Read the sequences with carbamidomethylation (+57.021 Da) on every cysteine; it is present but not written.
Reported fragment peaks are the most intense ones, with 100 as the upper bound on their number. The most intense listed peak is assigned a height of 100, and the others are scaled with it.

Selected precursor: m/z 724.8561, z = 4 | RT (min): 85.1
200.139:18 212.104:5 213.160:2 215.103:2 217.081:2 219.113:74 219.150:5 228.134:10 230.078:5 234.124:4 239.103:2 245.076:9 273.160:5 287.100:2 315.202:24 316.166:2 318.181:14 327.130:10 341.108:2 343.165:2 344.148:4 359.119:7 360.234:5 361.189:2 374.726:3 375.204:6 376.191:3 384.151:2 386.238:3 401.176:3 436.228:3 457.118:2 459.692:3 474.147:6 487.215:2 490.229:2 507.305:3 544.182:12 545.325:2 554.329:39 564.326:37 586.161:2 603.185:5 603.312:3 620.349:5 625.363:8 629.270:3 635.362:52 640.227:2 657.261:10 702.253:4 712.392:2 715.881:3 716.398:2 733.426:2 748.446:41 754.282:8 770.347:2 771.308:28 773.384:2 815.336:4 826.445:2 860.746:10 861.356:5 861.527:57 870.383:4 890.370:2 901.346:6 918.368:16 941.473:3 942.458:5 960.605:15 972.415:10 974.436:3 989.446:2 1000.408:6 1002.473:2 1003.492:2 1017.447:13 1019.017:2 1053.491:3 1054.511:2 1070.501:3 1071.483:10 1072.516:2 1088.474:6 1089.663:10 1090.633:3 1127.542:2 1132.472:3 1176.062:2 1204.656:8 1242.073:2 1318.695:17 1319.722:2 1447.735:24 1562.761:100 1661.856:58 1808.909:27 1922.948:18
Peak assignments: y(3) +GRK (360.234), y(4) +F (507.305), y(5) +G (564.326), y(6) +A (635.362), y(7) +L (748.446), y(7)++ (374.726), y(8) +L (861.527), y(9) +V (960.605), y(10)++ +E (545.325), y(11) +D (1204.656), y(12) +N (1318.695), y(13) +E (1447.735), y(14) +D (1562.761), y(15) +V (1661.856), y(16) +F (1808.909), y(17) +N (1922.948), y(25)+++ (942.458), b(2) +AF (219.113), b(3) +V (318.181), b(8) (861.356), b(9) +L (974.436), b(10) +N (1088.474), y(13)-NH3++ (715.881), y(14)-NH3++ (773.384), y(21)-NH3++ (1176.062), int. LN-CO (200.139), int. PN (212.104), int. VL (213.160), int. VD (215.103), int. DE-CO (217.081), int. LN (228.134), int. ND (230.078), int. DE (245.076), int. NDG (287.100), int. PND (327.130), int. DEN-H2O (341.108), int. DEN (359.119), int. NFV (361.189), int. LNF (375.204), int. PNDG (384.151), int. DEND (474.147), int. PNDGC (544.182), int. PNDGCL (657.261)
Best hit: AFVPNDGCLNFVDENDEVLLAGFGRK (very strong)
Modifications: only the fixed ones
Mass error: +3.2 ppm
Share of listed intensity explained: 69%
Backbone bonds with an ion: 19 of 25
Stretches of unproven order: P4-C8, G24-K26

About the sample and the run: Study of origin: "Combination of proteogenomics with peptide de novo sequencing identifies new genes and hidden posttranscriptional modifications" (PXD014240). organism=Sordaria macrospora. The protease here was trypsin.